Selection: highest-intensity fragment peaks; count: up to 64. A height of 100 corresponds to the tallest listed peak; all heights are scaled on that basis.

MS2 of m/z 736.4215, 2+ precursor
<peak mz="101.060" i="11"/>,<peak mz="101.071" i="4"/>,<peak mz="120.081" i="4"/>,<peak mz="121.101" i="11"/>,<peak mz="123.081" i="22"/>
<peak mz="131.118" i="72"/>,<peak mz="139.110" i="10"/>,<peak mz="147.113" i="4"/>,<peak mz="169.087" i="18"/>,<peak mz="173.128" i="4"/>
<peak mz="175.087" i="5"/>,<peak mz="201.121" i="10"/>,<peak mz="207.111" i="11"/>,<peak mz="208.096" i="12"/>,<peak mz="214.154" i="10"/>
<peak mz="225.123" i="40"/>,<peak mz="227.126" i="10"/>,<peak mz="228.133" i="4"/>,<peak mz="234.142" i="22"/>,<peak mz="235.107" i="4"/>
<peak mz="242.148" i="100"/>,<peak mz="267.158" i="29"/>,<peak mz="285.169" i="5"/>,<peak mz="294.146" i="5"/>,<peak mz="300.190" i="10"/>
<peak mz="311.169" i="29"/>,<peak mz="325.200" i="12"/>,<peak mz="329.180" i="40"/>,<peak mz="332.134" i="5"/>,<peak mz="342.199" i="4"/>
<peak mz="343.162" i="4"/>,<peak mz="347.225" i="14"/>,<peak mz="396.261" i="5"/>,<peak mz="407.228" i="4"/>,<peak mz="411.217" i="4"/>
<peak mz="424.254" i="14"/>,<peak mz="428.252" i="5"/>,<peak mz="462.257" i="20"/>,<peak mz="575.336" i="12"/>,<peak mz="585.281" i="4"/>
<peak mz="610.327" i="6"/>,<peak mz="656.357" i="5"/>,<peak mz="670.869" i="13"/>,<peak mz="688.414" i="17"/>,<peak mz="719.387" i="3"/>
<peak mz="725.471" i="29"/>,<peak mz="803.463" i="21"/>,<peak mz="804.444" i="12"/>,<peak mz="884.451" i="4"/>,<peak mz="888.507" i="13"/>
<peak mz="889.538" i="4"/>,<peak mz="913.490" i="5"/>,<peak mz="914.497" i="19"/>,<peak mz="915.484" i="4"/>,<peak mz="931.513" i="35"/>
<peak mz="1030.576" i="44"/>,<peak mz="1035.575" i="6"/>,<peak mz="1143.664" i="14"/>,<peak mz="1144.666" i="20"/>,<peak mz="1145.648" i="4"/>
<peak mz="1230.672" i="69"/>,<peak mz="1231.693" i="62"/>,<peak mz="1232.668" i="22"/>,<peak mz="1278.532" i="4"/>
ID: LQSLVQDLLDLSK
Match probability: 99%
Also possible: none
Chemical formula: C65H114N16O22
Theoretical neutral mass: 1470.8294 Da
Matched intensity: 55%
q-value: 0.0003
From protein: Alkaline phosphatase synthesis sensor protein PhoR (phoR, P23545)
Position in protein: 401-413
Organism: Bacillus subtilis
Neutral mass: 1470.828 Da
Fragment matches:
m/z 147.113: y1
m/z 234.142: y2
m/z 347.225: y3
m/z 462.257: y4
m/z 575.336: y5
m/z 688.414: y6
m/z 803.463: y7
m/z 931.513: y8
m/z 1030.576: y9
m/z 1143.664: y10
m/z 1230.672: y11
m/z 242.148: b2
m/z 329.180: b3
m/z 913.490: y8-H2O
m/z 914.497: y8-NH3
m/z 670.869: y12-H2O(2+)
m/z 225.123: b2-NH3
m/z 311.169: b3-H2O
m/z 424.254: b4-H2O
m/z 214.154: a2
m/z 173.128: int. SL-CO
m/z 201.121: int. SL
m/z 228.133: int. VQ
m/z 300.190: int. SLV
m/z 342.199: int. DLL
m/z 343.162: int. VQD
m/z 101.071: Imm-Q

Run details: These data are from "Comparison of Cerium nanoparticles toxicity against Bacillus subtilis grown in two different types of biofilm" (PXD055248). Source species: Bacillus subtilis. Conditions of this sample: strain: NCIB3610. Digestion protease: trypsin. The data come from Q Exactive.